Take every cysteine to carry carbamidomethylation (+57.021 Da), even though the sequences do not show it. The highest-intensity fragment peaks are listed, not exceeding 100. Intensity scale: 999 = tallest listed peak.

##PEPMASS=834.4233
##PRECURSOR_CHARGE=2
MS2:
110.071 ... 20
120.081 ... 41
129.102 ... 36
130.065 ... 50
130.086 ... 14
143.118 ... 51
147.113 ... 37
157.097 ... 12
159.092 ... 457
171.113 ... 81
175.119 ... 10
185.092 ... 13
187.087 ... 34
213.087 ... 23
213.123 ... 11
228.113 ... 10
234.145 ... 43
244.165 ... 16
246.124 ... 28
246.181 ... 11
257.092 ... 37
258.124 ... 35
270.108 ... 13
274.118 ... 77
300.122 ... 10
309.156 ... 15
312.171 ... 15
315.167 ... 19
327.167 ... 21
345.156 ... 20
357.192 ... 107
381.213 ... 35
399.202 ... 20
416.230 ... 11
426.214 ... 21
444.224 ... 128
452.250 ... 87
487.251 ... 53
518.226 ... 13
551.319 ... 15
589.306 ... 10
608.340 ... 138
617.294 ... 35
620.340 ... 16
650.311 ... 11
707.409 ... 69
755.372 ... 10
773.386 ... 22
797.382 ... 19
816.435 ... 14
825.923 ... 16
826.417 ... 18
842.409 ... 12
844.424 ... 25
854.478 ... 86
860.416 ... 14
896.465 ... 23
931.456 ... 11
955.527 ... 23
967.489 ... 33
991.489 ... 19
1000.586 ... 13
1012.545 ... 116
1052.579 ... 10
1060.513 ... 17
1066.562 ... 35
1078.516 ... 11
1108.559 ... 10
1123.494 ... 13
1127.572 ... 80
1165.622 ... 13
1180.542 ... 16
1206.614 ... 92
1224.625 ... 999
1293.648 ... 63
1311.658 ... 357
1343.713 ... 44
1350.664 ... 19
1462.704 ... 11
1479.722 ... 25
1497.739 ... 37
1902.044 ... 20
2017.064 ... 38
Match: VAWSPDGTFVGVAFSK 99%
Monoisotopic mass: 1666.8355 Da | Precursor error: -2.1 ppm | Matched intensity: 80% | Bond coverage: 14 of 15 | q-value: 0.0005 | Order not shown by the fragments: V1-A2
Matched peaks: 1224.625 (y12) | 159.092 (immonium W) | 1311.658 (y13) | 608.340 (y6) | 444.224 (b4) | 1012.545 (y10) | 357.192 (b3) | 1206.614 (y12-H2O) | 452.250 (y4) | 854.478 (y8) | 171.113 (b2) | 1127.572 (y11) | 274.118 (WS internal) | 707.409 (y7) | 1293.648 (y13-H2O) | 143.118 (a2) | 234.145 (y2) | 120.081 (immonium F) | 1497.739 (y14) | 147.113 (y1) | 129.102 (y1-H2O) | 381.213 (y3) | 258.124 (AW internal) | 617.294 (PDGTFV internal) | 246.124 (WS-CO internal) | 1479.722 (y14-H2O) | 955.527 (y9) | 213.087 (PD internal) | 426.214 (b4-H2O) | 345.156 (AWS internal) | 1060.513 (b10) | 551.319 (y5) | 130.086 (y1-NH3) | 185.092 (SP internal) | 518.226 (PDGTF internal) | 270.108 (PDG internal) | 157.097 (VG internal) | 416.230 (a4)

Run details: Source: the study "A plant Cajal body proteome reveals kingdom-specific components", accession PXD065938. Organism: Nicotiana benthamiana. Sample conditions: material: leaf nuclear fractions and isolated Cajal bodies; extract: fluorescence-activated sorted nuclei and particles, crosslink reversed; method: label-free, Orbitrap Exploris 480, top20 HCD; pooled peak list. Enzymatic digestion was performed using trypsin. The peak lists were processed by MaxQuant, which moves fragments of known charge to their 1+ m/z.